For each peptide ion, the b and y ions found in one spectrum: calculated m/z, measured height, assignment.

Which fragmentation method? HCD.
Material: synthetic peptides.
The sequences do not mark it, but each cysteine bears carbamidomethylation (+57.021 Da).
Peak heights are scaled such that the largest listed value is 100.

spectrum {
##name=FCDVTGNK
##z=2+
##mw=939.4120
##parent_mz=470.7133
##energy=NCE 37
Ion m/z	Relative	annotation
793.3509	43	y7
633.3203	66	y6
522.2017	1	b4
518.2933	39	y5
423.1333	28	b3
419.2249	100	y4
397.1791	4	y7^2
318.1772	73	y3
308.1064	24	b2
261.1557	38	y2
147.1128	29	y1
}

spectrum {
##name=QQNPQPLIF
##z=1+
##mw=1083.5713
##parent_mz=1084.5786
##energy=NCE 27
Ion m/z	Relative	annotation
919.4996	43	b8
828.4614	19	y7
806.4155	17	b7
714.4185	77	y6
596.2787	36	b5
489.3072	100	y4
468.2201	29	b4
371.1674	28	b3
279.1703	9	y2
257.1244	12	b2
}

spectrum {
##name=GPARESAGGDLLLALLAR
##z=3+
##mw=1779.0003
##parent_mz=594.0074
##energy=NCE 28
Ion m/z	Relative	annotation
1124.5695	18	b12
1011.4854	37	b11
898.4013	29	b10
882.6135	3	y8
813.4703	2	y16^2
783.3744	2	b9
769.5294	32	y7
726.3529	2	b8
711.3910	5	b15^2
669.3315	5	b7
656.4454	100	y6
654.8489	10	b14^2
619.3304	11	b13^2
598.2944	8	b6
562.7884	33	b12^2
543.3613	95	y5
511.2623	2	b5
506.2463	47	b11^2
472.3242	41	y4
449.7043	29	b10^2
385.2683	4	y7^2
382.2197	3	b4
359.2401	20	y3
328.7263	5	y6^2
246.1561	12	y2
226.1186	3	b3
175.1190	7	y1
155.0815	1	b2
}

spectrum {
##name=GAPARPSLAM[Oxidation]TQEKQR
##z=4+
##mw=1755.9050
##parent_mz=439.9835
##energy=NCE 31
Ion m/z	Relative	annotation
936.4567	3	y7
789.4213	28	y6
766.4041	2	y13^2
688.3737	24	y5
652.8350	10	y11^2
560.7926	3	y9^2
560.3151	48	y4
543.6227	100	y14^3
535.2766	3	b11^2
511.2718	74	y13^3
504.2506	13	y8^2
487.5928	8	y12^3
468.7320	9	y7^2
435.5591	2	y11^3
431.2725	25	y3
395.2143	15	y6^2
344.6905	3	y5^2
303.1775	17	y2
280.6612	2	y4^2
226.1186	2	b3
216.1399	5	y3^2
175.1190	15	y1
129.0659	29	b2
}

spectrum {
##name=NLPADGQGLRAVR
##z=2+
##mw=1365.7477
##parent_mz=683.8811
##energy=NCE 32
Ion m/z	Relative	annotation
1192.6433	5	b12
1139.6279	6	y11
1093.5748	1	b11
1042.5752	1	y10
1022.5378	1	b10
971.5381	1	y9
866.4366	1	b9
856.5112	5	y8
671.4311	1	y6
626.8597	4	y12^2
570.3176	46	y11^2
511.2511	1	b5
501.3256	1	y4
486.2727	2	y9^2
428.7592	100	y8^2
345.2245	3	y3
325.1870	2	b3
274.1874	1	y2
228.1343	6	b2
175.1190	14	y1
}